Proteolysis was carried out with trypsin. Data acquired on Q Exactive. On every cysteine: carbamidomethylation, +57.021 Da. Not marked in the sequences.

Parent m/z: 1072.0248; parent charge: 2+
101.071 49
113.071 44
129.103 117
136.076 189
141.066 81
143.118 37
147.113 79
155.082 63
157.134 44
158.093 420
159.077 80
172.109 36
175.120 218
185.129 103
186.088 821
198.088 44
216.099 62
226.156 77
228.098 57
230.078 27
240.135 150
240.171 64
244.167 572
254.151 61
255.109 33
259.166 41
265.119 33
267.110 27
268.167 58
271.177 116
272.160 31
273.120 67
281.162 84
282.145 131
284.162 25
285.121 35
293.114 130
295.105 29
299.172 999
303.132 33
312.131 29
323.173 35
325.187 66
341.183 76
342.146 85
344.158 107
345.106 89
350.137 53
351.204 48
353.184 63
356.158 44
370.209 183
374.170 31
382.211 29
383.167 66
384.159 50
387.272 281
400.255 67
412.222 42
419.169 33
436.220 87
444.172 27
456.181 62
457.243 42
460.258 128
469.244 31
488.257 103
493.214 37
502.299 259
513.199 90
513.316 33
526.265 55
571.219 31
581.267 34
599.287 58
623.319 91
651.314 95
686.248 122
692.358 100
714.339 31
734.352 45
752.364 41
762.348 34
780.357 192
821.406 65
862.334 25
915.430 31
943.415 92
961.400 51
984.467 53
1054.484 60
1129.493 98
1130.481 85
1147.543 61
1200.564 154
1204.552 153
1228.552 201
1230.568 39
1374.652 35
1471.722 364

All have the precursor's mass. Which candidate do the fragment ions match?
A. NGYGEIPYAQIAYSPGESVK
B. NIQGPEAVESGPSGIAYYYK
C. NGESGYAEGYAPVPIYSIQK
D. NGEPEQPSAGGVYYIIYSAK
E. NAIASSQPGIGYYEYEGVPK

Choose E, NAIASSQPGIGYYEYEGVPK. A count of matched b and y ions gives 1 for A, 1 for B, 1 for C, 1 for D and 14 for E.

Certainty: 99%
Peak assignments: 101.071 imm(Q), 129.103 y1-18, 136.076 imm(Y), 141.066 internal AS-18, 147.113 y1, 155.082 internal PG, 157.134 internal AI-28, 158.093 a2, 159.077 internal AS, 185.129 internal AI, 186.088 b2, 198.088 internal SQ-18, 216.099 internal SQ, 226.156 y2-18, 244.167 y2, 254.151 internal GVP, 265.119 internal YE-28, 268.167 internal PGI, 271.177 a3, 272.160 internal IAS, 281.162 b3-18, 282.145 b3-17, 285.121 internal SSQ-18, 293.114 internal YE, 299.172 b3, 303.132 internal SSQ, 325.187 internal PGIG, 350.137 internal YEG, 353.184 b4-17, 370.209 b4, 374.170 internal ASSQ, 384.159 internal GYY, 400.255 y4, 456.181 internal YYE, 457.243 b5, 513.199 internal GYYE, 526.265 b6-18, 651.314 internal PGIGYY, 692.358 y6, 752.364 b8-17, 821.406 y7, 984.467 y8, 1147.543 y9, 1204.552 y10, 1374.652 y12, 1471.722 y13